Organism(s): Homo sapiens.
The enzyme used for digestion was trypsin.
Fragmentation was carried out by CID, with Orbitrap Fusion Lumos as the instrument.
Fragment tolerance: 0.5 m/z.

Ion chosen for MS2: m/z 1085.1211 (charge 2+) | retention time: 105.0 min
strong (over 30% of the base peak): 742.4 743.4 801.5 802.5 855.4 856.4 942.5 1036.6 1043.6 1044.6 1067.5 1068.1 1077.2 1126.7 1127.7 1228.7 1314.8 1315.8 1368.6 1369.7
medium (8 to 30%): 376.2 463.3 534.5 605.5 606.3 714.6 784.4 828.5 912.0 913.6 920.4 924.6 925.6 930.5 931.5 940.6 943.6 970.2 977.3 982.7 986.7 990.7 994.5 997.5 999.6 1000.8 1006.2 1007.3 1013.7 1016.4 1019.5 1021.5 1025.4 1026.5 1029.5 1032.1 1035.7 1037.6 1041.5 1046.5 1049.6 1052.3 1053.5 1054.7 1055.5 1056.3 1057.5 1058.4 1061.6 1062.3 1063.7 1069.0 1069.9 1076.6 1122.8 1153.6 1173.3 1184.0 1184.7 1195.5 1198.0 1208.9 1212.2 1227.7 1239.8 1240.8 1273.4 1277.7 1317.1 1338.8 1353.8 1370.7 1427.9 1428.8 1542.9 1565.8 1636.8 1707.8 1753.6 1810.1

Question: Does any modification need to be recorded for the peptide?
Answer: Yes. To be listed: a TMT 6/10/11-plex tag on the N-terminus and a TMT 6/10/11-plex tag on K17.

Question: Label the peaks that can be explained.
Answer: 376.2 is y(1) +K(+229.16), 463.3 is y(2) +S, 605.5 is y(4) +AA, 801.5 is y(6) +PV, 930.5 is y(7) +E, 1029.5 is y(8) +V, 1126.7 is y(9) +P, 1227.7 is y(10) +T, 1314.8 is y(11) +S, 1427.9 is y(12) +I, 714.6 is y(12)++, 742.4 is b(5), 855.4 is b(6) +I, 942.5 is b(7) +S, 1043.6 is b(8) +T, 1239.8 is b(10) +PV, 1368.6 is b(11) +E, 925.6 is b(7)-NH3, 606.3 is y(4) 13C, 802.5 is y(6) 13C, 931.5 is y(7) 13C, 943.6 is b(7) 13C, 1044.6 is b(8) 13C, 1369.7 is b(11) 13C, 1428.8 is y(12) 13C

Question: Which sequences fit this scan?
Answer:
1. (+229.16)-MGPLNISTPVEPVAASK(+229.16) 0.99

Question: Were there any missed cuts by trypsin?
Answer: Zero.

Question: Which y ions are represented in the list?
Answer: y1, y2, y4, y6, y7, y8, y9, y10, y11 and y12.

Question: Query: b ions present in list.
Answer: b5, b6, b7, b8, b10 and b11.

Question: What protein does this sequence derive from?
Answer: Ubiquitin carboxyl-terminal hydrolase 8 (USP8, P40818), residues 372 to 388.